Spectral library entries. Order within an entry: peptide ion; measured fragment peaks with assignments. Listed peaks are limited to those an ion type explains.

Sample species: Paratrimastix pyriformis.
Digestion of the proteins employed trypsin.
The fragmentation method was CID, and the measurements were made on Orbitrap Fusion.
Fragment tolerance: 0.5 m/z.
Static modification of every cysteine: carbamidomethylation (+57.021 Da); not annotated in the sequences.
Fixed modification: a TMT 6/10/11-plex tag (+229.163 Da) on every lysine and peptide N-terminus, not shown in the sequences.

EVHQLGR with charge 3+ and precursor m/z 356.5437
- 110.0 : 12% <H immonium>
- 175.2 : 5% <y1>
- 232.2 : 16% <y2>
- 237.3 : 13% <y4^2+>
- 298.3 : 38% <b3^2+>
- 305.8 : 10% <y5^2+>
- 331.3 : 17% <a1>
- 345.3 : 37% <y3>
- 350.9 : 100% <precursor-18^3+>
- 362.3 : 10% <b4^2+>
- 447.6 : 11% <b6^2+>
- 456.3 : 12% <y4-17>
- 457.2 : 5% <y4-17 isotope>
- 458.3 : 36% <b2>
- 459.3 : 5% <b2 isotope>
- 473.3 : 55% <y4>
- 474.4 : 8% <y4 isotope>
- 595.4 : 22% <b3>
- 596.5 : 3% <b3 isotope>
ID confidence: 98%

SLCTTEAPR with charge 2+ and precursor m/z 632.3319
- 255.2 : 18% <y2-17>
- 272.3 : 6% <y2>
- 289.3 : 3% <a1>
- 317.3 : 13% <b1>
- 326.2 : 6% <y3-17>
- 343.3 : 56% <y3>
- 402.2 : 3% <a2>
- 430.3 : 9% <b2>
- 573.3 : 6% <y5>
- 590.2 : 10% <b3>
- 623.4 : 50% <precursor-18^2+>
- 691.3 : 7% <b4>
- 774.3 : 4% <b5-18>
- 792.3 : 11% <b5>
- 834.3 : 18% <y7>
- 903.4 : 7% <b6-18>
- 921.5 : 100% <b6>
- 947.5 : 17% <y8>
- 992.6 : 46% <b7>
- 1089.6 : 4% <b8>
ID confidence: 99%